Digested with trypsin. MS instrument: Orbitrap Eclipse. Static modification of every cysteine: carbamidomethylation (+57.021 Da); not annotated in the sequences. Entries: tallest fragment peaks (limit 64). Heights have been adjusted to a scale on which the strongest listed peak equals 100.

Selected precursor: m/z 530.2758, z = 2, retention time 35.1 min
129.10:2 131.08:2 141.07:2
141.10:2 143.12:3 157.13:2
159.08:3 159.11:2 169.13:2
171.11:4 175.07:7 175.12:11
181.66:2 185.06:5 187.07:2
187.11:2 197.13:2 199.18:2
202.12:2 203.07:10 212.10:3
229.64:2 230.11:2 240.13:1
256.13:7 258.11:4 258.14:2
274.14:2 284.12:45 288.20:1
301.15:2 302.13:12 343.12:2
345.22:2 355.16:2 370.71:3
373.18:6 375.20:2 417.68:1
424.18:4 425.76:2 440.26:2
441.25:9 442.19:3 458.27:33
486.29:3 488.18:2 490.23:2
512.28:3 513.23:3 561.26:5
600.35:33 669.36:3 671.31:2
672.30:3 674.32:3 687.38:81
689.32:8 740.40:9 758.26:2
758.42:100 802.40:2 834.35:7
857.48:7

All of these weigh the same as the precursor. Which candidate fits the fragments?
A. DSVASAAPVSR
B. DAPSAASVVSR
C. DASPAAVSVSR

(A)

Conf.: firm
Marked peaks: AS-CO internal = 131.08, AS-H2O internal = 141.07, VA-CO internal = 143.12, AS internal = 159.08, SV-CO internal = 159.11, PV-CO internal = 169.13, VA internal = 171.11, a2 = 175.07, y1 = 175.12, b2-H2O = 185.06, SV internal = 187.11, PV internal = 197.13, b2 = 203.07, ASA-H2O internal = 212.10, ASA internal = 230.11, AAP internal = 240.13, SVA internal = 258.14, a3 = 274.14, b3-H2O = 284.12, ASAA internal = 301.15, b3 = 302.13, b4-H2O = 355.16, y8-H2O^2+ = 370.71, y4-H2O = 440.26, y4-NH3 = 441.25, b5-H2O = 442.19, y4 = 458.27, b6-H2O = 513.23, y6 = 600.35, y7-H2O = 669.36, y7 = 687.38, y8-H2O = 740.40, y8 = 758.42, y9 = 857.48
Probably co-isolated: ADALQADAER (2+), giving b2 = 187.07, b3 = 258.11, y3 = 375.20, y4 = 490.23, y5 = 561.26, y6 = 689.32